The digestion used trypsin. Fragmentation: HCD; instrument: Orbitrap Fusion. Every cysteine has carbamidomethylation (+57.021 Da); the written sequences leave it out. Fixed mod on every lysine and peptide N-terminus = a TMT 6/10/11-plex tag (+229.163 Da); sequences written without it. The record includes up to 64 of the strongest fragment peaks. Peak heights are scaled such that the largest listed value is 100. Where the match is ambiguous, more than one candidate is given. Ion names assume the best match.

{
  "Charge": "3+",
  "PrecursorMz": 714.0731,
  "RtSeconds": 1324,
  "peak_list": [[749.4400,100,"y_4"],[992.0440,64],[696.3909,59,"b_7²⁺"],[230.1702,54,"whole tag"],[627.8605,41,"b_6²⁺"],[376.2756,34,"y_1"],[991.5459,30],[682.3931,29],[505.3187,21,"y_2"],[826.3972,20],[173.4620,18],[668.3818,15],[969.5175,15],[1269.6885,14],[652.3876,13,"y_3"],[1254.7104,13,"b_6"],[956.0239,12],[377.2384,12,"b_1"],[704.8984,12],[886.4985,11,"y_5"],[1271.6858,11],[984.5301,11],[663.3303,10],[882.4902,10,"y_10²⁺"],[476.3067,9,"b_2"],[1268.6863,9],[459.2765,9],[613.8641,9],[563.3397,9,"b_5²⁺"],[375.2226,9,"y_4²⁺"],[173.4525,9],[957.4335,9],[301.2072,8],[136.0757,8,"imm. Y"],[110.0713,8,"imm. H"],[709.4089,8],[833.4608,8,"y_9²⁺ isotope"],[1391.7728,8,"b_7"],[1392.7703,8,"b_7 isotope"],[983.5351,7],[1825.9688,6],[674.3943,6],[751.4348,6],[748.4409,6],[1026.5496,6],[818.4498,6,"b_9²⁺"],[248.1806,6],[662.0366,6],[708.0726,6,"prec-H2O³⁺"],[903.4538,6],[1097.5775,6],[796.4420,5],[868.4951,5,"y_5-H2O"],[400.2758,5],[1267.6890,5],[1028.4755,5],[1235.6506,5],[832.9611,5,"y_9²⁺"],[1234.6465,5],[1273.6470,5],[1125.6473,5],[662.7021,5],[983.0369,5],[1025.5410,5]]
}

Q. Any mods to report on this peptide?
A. No.

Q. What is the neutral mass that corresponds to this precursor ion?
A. M = (m/z − 1.00728) × 3 = 2139.197 Da.

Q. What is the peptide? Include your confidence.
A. FVYKEEHPFEK
Assignment confidence: 0.99

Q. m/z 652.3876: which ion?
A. The peak at m/z 652.3876 is assigned to y_3, which represents the last 3 residues (FEK), charge 1+.